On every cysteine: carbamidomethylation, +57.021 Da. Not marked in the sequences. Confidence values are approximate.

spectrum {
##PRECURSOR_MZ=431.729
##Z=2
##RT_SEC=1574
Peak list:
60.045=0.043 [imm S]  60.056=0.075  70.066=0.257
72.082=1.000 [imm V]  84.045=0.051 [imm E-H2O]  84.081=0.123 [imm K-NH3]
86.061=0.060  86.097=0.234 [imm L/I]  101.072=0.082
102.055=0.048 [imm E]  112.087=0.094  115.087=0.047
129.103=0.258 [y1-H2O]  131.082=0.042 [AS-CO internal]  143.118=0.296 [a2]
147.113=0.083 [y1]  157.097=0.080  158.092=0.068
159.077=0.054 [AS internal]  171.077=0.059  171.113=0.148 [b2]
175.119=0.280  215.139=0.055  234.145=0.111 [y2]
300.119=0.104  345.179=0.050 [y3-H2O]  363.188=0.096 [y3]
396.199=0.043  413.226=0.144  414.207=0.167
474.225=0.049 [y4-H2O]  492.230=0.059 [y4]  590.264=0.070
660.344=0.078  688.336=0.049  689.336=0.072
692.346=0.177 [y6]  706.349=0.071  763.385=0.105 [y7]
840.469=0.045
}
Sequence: VASLEESK (confidence 99%)
Modified residues: none
Chemical formula: C36H63N9O15
Explained intensity: 60%
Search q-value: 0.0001
From protein: Cytoskeleton-associated protein 4 (Ckap4, Q8BMK4)
Taxon: Mus musculus

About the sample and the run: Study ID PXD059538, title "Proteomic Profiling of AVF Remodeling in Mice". The origin of the sample is Mus musculus. The protease used was trypsin. What were the spectra measured on? Q Exactive HF.